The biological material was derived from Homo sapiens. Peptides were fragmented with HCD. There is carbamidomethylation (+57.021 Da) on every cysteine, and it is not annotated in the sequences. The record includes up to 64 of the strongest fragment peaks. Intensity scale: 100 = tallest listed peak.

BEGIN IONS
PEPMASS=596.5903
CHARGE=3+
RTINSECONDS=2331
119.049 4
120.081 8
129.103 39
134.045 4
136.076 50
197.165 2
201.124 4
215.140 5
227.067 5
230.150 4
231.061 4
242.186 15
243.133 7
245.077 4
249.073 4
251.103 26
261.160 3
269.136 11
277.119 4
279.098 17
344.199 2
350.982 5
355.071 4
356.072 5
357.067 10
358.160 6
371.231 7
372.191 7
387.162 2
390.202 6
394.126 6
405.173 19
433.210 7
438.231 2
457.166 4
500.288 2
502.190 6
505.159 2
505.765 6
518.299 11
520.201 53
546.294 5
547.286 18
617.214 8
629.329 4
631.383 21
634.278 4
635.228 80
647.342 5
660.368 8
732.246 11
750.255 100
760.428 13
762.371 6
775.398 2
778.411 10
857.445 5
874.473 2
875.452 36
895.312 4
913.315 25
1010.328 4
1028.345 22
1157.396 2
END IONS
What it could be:
1. LKEFLEDYDDDRDD: near certain
Precursor error: -2.4 ppm
Source protein: RNA-binding protein 25 (RBM25, P49756)
Location: 496-509
Neutral mass: 1786.749 Da
Order taken from the database: L1-K2
Peak labels: 120.081 (immonium F), 134.045 (y1), 136.076 (immonium Y), 215.140 (internal LE-CO), 227.067 (internal ED-H2O), 231.061 (y2-H2O), 242.186 (b2), 243.133 (internal LE), 245.077 (internal ED), 249.073 (y2), 251.103 (internal DY-CO), 261.160 (internal FL), 277.119 (internal EF), 279.098 (internal DY), 358.160 (internal LED), 371.231 (b3), 372.191 (internal EFL-H2O), 387.162 (y3-H2O), 390.202 (internal EFL), 394.126 (internal DYD), 405.173 (y3), 438.231 (b7++), 457.166 (y7++), 500.288 (b4-H2O), 502.190 (y4-H2O), 518.299 (b4), 520.201 (y4), 617.214 (y5-H2O), 631.383 (b5), 635.228 (y5), 732.246 (y6-H2O), 750.255 (y6), 760.428 (b6), 857.445 (b7-H2O), 875.452 (b7), 895.312 (y7-H2O), 913.315 (y7), 1010.328 (y8-H2O), 1028.345 (y8), 1157.396 (y9)